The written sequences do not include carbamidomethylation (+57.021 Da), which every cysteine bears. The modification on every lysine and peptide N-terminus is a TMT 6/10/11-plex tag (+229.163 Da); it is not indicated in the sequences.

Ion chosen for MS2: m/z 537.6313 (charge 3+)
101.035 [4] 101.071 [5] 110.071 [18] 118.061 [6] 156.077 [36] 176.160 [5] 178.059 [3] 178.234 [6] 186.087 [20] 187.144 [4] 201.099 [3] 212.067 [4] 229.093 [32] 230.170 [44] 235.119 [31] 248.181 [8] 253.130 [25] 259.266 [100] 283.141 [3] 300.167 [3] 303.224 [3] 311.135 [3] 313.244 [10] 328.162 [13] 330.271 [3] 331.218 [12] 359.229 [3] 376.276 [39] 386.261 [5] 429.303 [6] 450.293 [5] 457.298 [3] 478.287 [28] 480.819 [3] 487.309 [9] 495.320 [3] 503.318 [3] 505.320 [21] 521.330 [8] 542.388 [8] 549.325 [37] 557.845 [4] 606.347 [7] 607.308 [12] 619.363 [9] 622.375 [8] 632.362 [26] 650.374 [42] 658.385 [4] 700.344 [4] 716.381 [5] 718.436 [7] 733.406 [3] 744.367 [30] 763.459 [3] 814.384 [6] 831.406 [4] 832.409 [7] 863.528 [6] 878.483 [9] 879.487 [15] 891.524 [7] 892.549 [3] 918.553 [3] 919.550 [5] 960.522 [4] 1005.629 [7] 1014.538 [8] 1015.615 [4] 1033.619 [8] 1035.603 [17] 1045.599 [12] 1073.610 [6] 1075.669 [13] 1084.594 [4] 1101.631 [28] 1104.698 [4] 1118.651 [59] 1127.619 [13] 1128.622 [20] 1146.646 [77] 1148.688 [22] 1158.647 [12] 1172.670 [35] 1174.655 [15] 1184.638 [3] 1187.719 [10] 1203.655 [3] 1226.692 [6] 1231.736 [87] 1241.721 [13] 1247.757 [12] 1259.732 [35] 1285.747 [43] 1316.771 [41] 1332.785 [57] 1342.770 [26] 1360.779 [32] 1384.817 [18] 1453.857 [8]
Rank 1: TFATLDNNEK
Confidence in the match: secure, 99%
Modified residues: only the fixed ones
Elemental formula: C65[13C]8H117N15[15N]2O23
Precursor error: +0.2 ppm
Intensity explained: 20%
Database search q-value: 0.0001
Source protein: Leucine--tRNA ligase (leuS, P36430)
Taxon: Bacillus subtilis
Precursor neutral mass: 1609.872 Da
Residues the ladder does not order: none
Assignments:
230.17 → cleaved tag
303.22 → a1
331.22 → b1
376.28 → y1
450.29 → a2
478.29 → b2
487.31 → y2-H2O
505.32 → y2
521.33 → a3
549.33 → b3
619.36 → y3
622.38 → a4
632.36 → b4-H2O
650.37 → b4
716.38 → y4-NH3
733.41 → y4
763.46 → b5
831.41 → y5-NH3
878.48 → b6

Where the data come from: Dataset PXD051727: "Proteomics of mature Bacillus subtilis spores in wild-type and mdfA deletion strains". The material is from Bacillus subtilis PY79. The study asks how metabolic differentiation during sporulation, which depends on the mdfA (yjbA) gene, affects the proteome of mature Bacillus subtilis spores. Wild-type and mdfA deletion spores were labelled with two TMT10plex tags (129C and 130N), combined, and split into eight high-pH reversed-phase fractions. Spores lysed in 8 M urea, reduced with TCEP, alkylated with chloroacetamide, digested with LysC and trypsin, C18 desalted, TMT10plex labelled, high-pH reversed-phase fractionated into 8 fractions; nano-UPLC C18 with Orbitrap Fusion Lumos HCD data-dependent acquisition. Sample conditions: strain: PY79; material: mature spores; extract: high pH reversed-phase peptide fraction; fraction: 4. The proteins had been digested by trypsin.